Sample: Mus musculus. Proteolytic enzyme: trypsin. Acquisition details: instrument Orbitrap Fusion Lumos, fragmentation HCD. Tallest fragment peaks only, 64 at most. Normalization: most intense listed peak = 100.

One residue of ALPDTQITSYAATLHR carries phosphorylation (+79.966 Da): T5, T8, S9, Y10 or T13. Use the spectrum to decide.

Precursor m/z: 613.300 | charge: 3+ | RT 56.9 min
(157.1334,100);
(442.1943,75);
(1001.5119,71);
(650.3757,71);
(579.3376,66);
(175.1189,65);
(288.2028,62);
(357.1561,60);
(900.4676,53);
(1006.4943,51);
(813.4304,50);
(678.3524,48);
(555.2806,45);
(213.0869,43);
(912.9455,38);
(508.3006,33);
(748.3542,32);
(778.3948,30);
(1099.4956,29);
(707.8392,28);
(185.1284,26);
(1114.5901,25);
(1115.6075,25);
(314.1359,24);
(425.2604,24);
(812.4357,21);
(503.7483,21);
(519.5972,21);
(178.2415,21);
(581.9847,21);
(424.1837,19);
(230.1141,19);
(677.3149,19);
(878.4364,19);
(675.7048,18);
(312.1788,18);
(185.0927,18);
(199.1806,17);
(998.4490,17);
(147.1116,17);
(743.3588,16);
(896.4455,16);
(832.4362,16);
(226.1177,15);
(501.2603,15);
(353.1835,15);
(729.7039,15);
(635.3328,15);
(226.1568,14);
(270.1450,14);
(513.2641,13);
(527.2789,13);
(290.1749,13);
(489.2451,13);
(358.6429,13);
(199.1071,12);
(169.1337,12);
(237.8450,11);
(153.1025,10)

The site is T13, that is, ALPDTQITSYAAT[Phospho]LHR. T13, not Y10, is consistent with y5 at 677.3149 and y6 at 748.3542. Placement on T13 fits y5 at 677.3149 and y6 at 748.3542; placement on S9 does not. The evidence from y5 at 677.3149, y6 at 748.3542 and y8 at 998.4490 fits T13 and not T8.

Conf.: 99%
Assigned peaks:
- a2, 157.1334
- internal PDTQ, 442.1943
- y9-H3PO4, 1001.5119
- y6-H3PO4, 650.3757
- y5-H3PO4, 579.3376
- y1, 175.1189
- y8-H3PO4, 900.4676
- y7-H3PO4, 813.4304
- internal PDTQI, 555.2806
- internal PD, 213.0869
- y4-H3PO4, 508.3006
- y6, 748.3542
- y14-H3PO4(2+), 778.3948
- y9, 1099.4956
- b2, 185.1284
- y10-H3PO4, 1114.5901
- internal PDT, 314.1359
- y3, 425.2604
- internal TQ, 230.1141
- y5, 677.3149
- y2, 312.1788
- internal PD-CO, 185.0927
- y8, 998.4490
- y9-H3PO4(2+), 501.2603
- y5-H3PO4(2+), 290.1749